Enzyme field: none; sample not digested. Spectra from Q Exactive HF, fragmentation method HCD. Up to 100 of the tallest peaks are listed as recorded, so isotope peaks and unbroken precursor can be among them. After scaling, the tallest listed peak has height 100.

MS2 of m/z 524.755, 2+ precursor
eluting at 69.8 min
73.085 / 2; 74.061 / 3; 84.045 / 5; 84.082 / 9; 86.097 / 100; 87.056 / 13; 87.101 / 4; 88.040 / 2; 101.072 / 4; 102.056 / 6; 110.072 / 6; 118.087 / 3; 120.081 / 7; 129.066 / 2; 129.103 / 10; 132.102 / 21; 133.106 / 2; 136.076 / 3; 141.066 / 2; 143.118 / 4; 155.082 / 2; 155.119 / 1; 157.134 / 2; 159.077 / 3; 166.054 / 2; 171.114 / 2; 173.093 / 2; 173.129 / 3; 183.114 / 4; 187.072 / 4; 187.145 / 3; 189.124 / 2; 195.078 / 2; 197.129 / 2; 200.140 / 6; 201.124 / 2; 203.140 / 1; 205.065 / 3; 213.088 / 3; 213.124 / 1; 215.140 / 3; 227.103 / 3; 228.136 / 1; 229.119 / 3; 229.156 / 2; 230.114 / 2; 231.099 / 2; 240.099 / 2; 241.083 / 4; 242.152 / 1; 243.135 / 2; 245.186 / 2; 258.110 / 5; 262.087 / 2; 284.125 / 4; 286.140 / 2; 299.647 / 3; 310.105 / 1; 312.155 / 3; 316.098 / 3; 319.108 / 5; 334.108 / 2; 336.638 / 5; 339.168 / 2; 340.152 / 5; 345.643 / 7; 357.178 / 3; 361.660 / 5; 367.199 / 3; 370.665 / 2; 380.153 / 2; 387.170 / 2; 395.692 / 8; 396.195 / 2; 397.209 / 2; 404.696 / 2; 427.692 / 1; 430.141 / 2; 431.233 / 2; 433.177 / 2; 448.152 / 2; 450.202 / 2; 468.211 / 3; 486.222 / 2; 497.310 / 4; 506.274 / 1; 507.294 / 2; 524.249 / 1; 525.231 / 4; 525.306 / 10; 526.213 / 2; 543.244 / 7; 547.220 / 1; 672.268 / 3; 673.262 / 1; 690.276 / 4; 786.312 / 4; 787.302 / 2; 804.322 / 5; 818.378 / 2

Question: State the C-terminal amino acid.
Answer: Leucine or isoleucine, i.e. L/I.

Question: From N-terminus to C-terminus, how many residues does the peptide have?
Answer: 9 amino acid residues.

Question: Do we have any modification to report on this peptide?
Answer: Yes (oxidation on M6).

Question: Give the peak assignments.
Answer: {"132.10": "y(1)", "245.19": "y(2)", "258.11": "b(2)", "357.18": "b(3)", "486.22": "b(4)", "543.24": "b(5)", "690.28": "b(6)", "804.32": "b(7)", "240.10": "b(2)-H2O", "241.08": "b(2)-NH3", "339.17": "b(3)-H2O", "340.15": "b(3)-NH3", "468.21": "b(4)-H2O", "672.27": "b(6)-H2O", "786.31": "b(7)-H2O", "787.30": "b(7)-NH3", "101.07": "a(1)", "230.11": "a(2)", "159.08": "internal EG-CO", "187.07": "internal EG", "200.14": "internal NI-CO", "201.12": "internal EV-CO", "205.07": "internal GM(+15.99)", "228.14": "internal NI", "229.12": "internal EV", "262.09": "internal M(+15.99)N", "286.14": "internal VEG", "316.10": "internal EGM(+15.99)-H2O", "319.11": "internal GM(+15.99)N", "334.11": "internal EGM(+15.99)", "433.18": "internal VEGM(+15.99)", "448.15": "internal EGM(+15.99)N", "84.05": "Imm-E-H2O", "86.10": "Imm-L/I", "87.06": "Imm-N", "102.06": "Imm-E", "87.10": "Imm-L/I 13C", "133.11": "y(1) 13C"}

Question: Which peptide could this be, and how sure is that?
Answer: QEVEGM(+15.99)NIL, probability 99%

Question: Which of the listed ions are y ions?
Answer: y1 and y2.

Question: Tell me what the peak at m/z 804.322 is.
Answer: The peak at m/z 804.322 is assigned to b(7), which represents the first 7 residues (QEVEGMN), charge 1+.